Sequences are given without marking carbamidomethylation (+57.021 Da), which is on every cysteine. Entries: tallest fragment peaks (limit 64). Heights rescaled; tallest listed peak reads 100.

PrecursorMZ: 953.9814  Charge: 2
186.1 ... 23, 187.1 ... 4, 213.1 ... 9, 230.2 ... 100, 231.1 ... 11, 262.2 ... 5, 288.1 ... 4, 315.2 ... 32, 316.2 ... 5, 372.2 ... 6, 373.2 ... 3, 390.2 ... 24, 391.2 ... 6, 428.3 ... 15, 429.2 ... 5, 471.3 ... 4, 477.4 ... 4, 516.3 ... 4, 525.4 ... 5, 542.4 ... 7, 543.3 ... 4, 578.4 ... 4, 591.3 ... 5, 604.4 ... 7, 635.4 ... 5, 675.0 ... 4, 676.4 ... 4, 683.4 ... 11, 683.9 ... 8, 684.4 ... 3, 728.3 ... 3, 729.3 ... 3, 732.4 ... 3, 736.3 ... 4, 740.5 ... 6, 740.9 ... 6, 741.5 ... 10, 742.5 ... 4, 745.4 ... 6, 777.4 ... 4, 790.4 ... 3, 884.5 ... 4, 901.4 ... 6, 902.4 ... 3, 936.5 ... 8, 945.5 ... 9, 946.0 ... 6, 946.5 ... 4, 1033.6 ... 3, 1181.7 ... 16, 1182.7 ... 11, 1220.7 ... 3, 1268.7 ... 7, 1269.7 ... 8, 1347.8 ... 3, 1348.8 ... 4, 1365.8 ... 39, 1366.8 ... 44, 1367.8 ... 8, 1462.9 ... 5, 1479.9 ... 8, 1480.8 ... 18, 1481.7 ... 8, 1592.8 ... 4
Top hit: NAEINPSPETLHTIQDK 99%
Theoretical neutral mass: 1905.9432 Da; Error: +2.6 ppm; Backbone bonds with an ion: 10 of 16; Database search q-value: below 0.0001; From protein: N5-carboxyaminoimidazole ribonucleotide synthase (purK, A9A5N1); Taxon: Nitrosopumilus maritimus; Measured neutral mass: 1905.948 Da; Order not shown by the fragments: N1-A2, P8-L11, T13-I14, D16-K17
Annotation: 1365.8 -> y12; 315.2 -> b3; 390.2 -> y3; 186.1 -> b2; 1181.7 -> y10; 428.3 -> b4; 1182.7 -> y10 isotope; 683.4 -> y12++; 741.5 -> y6; 1479.9 -> y13; 604.4 -> y5; 1268.7 -> y11; 542.4 -> b5; 372.2 -> y3-H2O; 740.5 -> y13++; 391.2 -> y3 isotope; 591.3 -> y10++; 262.2 -> y2; 525.4 -> b5-NH3; 429.2 -> b4 isotope; 742.5 -> y6 isotope; 1348.8 -> y12-NH3; 1592.8 -> y14; 1347.8 -> y12-H2O

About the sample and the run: The sample was sourced from Nitrosopumilus maritimus SCM1. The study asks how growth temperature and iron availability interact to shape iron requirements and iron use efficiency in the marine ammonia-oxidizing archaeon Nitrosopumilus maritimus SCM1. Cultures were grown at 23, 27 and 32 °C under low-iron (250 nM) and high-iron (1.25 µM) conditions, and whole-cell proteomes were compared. Recorded for this sample: strain: SCM1; material: whole cells; medium: trace metal clean medium with 1 mM ammonia. The digestion used trypsin. The instrument was Orbitrap Fusion. Fragments were measured at unit resolution, so match them within 0.5 m/z.